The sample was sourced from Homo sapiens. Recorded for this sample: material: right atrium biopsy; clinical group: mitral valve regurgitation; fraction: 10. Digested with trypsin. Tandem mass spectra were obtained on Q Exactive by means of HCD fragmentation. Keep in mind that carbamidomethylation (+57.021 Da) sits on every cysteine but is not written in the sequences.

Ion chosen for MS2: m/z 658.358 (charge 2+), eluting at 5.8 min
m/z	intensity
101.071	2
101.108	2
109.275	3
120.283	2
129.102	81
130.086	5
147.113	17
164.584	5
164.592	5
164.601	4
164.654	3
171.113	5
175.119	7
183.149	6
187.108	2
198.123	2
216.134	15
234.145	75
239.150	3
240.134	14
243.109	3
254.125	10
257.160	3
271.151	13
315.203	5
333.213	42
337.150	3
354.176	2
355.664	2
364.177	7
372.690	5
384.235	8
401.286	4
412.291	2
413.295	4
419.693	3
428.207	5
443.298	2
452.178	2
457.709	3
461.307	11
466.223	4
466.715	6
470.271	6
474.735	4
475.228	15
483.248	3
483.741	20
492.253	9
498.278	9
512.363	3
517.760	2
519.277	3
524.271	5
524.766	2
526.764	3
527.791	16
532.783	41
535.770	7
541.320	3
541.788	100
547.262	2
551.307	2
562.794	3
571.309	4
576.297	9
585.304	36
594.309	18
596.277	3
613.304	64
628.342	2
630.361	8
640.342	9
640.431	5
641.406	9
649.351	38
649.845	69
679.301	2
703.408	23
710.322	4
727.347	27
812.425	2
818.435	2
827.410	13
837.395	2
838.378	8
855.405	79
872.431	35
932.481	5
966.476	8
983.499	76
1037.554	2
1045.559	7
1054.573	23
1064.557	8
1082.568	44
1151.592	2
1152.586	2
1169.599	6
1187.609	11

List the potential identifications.
NRINDNQKVSK, 99%

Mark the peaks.
imm Q at 101.071; imm K at 101.108; y1-H2O+ at 129.102; y1-NH3+ at 130.086; y1+ at 147.113; internal-VS at 187.108; y2-H2O+ at 216.134; y2+ at 234.145; internal-NQ at 243.109; b2-NH3+ at 254.125; internal-QK at 257.160; b2+ at 271.151; y3-H2O+ at 315.203; y3+ at 333.213; b6-NH3++ at 355.664; b6++ at 364.177; b3+ at 384.235; b7-NH3++ at 419.693; b7++ at 428.207; y4-H2O+ at 443.298; y4+ at 461.307; internal-NQKV at 470.271; b8-H2O++ at 483.248; b8-NH3++ at 483.741; b8++ at 492.253; b4+ at 498.278; b9-H2O++ at 532.783; b9++ at 541.788; b10-H2O++ at 576.297; b10++ at 585.304; b5-NH3+ at 596.277; b5+ at 613.304; p-H2O++ at 649.351; p-NH3++ at 649.845; y6+ at 703.408; b6-NH3+ at 710.322; b6+ at 727.347; y7+ at 818.435; a7+ at 827.410; b7-H2O+ at 837.395; b7-NH3+ at 838.378; b7+ at 855.405; y8+ at 932.481; b8-NH3+ at 966.476; b8+ at 983.499; y9+ at 1045.559; a9+ at 1054.573; b9-H2O+ at 1064.557; b9+ at 1082.568; b10-H2O+ at 1151.592; b10-H2O+ isotope at 1152.586; b10+ at 1169.599

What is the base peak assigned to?
The peak at m/z 541.788 comes from b9++, that is, the first 9 residues (NRINDNQKV), charge 2+.

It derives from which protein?
Troponin T, cardiac muscle (TNNT2, P45379), residues 276 to 286.